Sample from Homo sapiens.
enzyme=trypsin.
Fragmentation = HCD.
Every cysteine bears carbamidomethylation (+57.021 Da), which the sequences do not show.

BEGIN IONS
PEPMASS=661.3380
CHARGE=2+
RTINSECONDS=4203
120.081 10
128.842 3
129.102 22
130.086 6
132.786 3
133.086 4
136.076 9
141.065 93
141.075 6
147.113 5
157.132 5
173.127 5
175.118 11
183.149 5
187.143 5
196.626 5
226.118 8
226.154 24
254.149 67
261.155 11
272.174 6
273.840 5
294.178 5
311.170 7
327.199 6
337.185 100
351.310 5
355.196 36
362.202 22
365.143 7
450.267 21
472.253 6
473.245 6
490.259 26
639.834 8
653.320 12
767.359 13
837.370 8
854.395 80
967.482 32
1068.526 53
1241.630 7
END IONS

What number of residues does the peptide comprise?
11 residues in total.

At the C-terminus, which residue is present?
K, lysine.

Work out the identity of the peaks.
y1 +K 147.113; y2 +N 261.155; y3 +T 362.202; y4 +Q 490.259; y5 +Y 653.320; y6 +N 767.359; y7 +S 854.395; y8 +L 967.482; y9 +T 1068.526; b1 +(carb)-P 141.065; b2 +L 254.149; b3 +T 355.196; y1-H2O 129.102; y1-NH3 130.086; y4-H2O 472.253; y7-NH3 837.370; b3-H2O 337.185; b4-H2O 450.267; a2 226.154; a3 327.199; internal SNY 365.143; imm Y 136.076

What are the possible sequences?
(carb)-PLTLSNYQTNK
P(correct): 99%